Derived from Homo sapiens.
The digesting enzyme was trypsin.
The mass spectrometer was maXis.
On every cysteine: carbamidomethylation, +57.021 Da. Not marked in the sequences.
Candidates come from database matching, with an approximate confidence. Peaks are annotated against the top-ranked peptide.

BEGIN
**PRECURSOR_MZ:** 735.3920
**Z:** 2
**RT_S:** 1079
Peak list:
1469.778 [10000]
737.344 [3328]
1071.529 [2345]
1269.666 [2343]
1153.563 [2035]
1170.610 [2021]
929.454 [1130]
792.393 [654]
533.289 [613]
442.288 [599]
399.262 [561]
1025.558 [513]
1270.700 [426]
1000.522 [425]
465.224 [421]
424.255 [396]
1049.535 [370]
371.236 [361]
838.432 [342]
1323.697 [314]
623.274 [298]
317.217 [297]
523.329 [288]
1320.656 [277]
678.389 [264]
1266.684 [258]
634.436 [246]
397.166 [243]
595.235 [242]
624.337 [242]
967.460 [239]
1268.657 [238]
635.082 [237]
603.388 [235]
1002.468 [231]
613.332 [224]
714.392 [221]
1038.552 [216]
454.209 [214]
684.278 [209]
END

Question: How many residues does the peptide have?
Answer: Length: 14 residues.

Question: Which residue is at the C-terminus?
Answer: Lysine (K).

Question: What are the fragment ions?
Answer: 317.217 (y3 +LGK) | 533.289 (y5 +TD) | 792.393 (y7 +CV) | 929.454 (y8 +H) | 465.224 (y8++) | 1071.529 (y10 +AA) | 1170.610 (y11 +V) | 1269.666 (y12 +V) | 399.262 (b4) | 678.389 (b7 +AAH) | 838.432 (b8 +C) | 1038.552 (b10 +VT) | 1153.563 (b11 +D) | 1323.697 (b13 +LG) | 523.329 (b6-H2O) | 1469.778 (prec) | 397.166 (int. HCV)

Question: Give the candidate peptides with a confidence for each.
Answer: TVVVAAHCVTDLGK
Confidence: almost certain, 99%

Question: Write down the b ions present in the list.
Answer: b4, b7, b8, b10, b11 and b13.

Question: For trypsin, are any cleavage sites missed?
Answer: None present.

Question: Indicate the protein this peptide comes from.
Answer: Inactive serine protease PAMR1 (PAMR1, Q6UXH9), residues 498 to 511.

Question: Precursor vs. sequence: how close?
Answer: Referenced to the computed m/z of 735.3927, the error is -0.9 ppm.